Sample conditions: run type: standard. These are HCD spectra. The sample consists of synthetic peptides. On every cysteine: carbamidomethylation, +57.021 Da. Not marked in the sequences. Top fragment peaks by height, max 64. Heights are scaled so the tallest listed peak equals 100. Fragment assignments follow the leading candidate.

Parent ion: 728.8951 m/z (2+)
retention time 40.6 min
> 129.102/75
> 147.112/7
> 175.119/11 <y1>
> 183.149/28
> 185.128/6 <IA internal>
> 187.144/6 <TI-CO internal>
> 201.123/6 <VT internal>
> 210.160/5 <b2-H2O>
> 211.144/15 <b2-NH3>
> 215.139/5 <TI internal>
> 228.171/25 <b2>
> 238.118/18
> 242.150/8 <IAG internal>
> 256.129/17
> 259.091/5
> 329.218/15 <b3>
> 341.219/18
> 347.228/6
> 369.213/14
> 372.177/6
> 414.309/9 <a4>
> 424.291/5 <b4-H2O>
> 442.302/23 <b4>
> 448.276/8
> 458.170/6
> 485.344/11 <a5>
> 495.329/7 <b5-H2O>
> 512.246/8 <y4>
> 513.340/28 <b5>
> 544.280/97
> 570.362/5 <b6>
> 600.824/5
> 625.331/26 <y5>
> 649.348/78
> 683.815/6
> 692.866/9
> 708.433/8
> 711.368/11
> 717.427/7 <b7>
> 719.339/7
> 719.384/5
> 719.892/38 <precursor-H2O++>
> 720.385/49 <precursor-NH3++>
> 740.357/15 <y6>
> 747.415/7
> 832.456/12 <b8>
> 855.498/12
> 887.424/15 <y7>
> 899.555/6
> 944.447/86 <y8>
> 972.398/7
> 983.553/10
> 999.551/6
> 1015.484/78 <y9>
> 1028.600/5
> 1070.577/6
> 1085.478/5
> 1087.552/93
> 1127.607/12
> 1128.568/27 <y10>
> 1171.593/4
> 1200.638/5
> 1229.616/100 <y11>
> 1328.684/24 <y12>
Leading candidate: KVTIAGFDLSSYR (99%)
Molecular formula: C66H105N17O20; Matched intensity: 52%; Neutral mass: 1455.776 Da; Stretches of unproven order: S10-Y12
Probably co-isolated: DTNGSQFFITTVK [z=2] - y1 147.112, y3 347.228, y4 448.276, y6 708.433, y7 855.498, y8 983.553, y10 1127.607